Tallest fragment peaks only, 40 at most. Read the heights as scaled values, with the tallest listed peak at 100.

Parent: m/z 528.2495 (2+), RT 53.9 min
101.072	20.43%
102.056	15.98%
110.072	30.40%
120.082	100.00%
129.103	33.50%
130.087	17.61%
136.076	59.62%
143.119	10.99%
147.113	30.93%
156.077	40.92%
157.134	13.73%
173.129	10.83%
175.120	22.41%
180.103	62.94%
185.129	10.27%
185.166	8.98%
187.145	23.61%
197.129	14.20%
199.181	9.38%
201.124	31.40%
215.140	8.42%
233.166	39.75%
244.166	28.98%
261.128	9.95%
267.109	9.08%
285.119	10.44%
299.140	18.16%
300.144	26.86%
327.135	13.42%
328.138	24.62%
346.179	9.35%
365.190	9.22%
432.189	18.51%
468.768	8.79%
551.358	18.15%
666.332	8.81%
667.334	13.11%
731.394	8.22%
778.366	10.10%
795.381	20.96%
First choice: IM(ox)YTVFEH
Confidence: 60%
Precursor neutral mass: 1054.484 Da
Peak assignments: 102.056: imm(E), 110.072: imm(H), 120.082: imm(F), 136.076: imm(Y), 156.077: y1, 197.129: b2-CH4SO, 261.128: b2, 267.109: y2-H2O, 285.119: y2, 432.189: y3

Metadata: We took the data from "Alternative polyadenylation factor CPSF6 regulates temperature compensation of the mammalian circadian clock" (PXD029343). Source organism: Homo sapiens. Recorded for this sample: strain: U-2 OS; material: cells. Digest: trypsin. Acquired on Q Exactive HF with HCD.